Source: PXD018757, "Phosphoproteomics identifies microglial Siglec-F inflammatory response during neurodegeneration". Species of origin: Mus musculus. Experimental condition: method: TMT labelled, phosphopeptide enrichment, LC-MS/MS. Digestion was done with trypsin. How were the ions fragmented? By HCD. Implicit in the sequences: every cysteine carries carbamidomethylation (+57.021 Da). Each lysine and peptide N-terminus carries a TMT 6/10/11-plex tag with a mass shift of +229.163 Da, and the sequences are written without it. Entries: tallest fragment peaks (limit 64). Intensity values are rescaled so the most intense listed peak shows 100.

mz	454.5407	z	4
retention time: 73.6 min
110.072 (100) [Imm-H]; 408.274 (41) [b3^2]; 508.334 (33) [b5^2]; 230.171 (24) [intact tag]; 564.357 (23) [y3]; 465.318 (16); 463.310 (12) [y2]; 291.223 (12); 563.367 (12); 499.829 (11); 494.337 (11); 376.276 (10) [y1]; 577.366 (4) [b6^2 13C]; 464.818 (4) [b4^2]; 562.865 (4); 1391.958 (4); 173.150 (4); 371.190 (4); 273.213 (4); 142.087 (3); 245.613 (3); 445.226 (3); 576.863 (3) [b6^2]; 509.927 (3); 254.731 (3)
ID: KIDLSHVTSK - 99%
PTMs: only the fixed ones
Chemical formula: C73[13C]12H146N17[15N]3O22
Precursor mass error: +5.7 ppm
Share of listed intensity explained: 72%
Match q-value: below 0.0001
Neutral mass: 1814.134 Da
Residues whose order the peaks leave open: K1-D3